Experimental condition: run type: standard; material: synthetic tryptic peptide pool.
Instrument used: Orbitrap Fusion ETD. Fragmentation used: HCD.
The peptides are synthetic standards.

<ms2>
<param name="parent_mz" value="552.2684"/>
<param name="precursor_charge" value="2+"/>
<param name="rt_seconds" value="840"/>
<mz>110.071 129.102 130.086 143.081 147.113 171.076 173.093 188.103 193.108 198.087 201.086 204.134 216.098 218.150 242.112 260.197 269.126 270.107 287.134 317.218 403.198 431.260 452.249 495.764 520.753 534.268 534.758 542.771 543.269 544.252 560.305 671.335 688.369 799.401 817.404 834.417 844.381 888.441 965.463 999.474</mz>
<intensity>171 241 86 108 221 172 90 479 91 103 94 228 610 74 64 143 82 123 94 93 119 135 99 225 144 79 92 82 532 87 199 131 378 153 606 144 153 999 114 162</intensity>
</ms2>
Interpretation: NTAEQENLGK 0.99
Modified residues: none; Elemental formula: C44H74N14O19; Error: -2.9 ppm; Intensity explained: 64%; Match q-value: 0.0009
Fragment assignments: y1-18 129.102, y1-17 130.086, y1 147.113, int(TA) 173.093, a2 188.103, b2-18 198.087, int(AE) 201.086, y2 204.134, b2 216.098, b3-18 269.126, b3-17 270.107, b3 287.134, y3 317.218, y4 431.260, precursor-18(2+) 543.269, y5 560.305, y6-17 671.335, y7 817.404, y8 888.441